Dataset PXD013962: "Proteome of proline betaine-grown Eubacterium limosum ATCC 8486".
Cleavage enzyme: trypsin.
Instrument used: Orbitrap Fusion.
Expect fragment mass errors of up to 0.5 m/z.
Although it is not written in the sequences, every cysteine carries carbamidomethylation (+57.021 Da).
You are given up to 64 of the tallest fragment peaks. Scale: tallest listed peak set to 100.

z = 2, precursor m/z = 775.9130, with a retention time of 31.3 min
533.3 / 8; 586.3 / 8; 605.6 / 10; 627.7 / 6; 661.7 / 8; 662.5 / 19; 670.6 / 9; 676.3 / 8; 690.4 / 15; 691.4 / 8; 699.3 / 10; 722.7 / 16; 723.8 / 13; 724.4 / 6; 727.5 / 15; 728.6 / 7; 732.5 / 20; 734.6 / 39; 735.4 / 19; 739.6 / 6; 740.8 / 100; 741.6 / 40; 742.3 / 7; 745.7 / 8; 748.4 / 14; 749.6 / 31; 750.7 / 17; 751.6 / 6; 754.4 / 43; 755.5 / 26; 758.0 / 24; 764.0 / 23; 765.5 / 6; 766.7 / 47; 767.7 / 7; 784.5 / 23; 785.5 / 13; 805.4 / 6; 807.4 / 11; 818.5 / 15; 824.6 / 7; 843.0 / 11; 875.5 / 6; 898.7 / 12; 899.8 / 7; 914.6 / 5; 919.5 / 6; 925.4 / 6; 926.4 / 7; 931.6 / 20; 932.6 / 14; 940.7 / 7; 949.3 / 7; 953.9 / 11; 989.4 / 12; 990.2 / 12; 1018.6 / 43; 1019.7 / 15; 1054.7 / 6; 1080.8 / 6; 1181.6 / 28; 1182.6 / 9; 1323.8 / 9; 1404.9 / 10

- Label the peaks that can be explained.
  670.6	y6
727.5	y7
784.5	y8
931.6	y9
1018.6	y10
1181.6	y11
1323.8	y13
662.5	y13 2+
533.3	b5
824.6	b8
914.6	y9-NH3
807.4	b8-NH3
766.7	prec-H2O 2+
728.6	y7 iso1
785.5	y8 iso1
932.6	y9 iso1
1019.7	y10 iso1
1182.6	y11 iso1

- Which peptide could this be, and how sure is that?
  LNAAYSFGGPELALK
Match confidence: near certain, 99%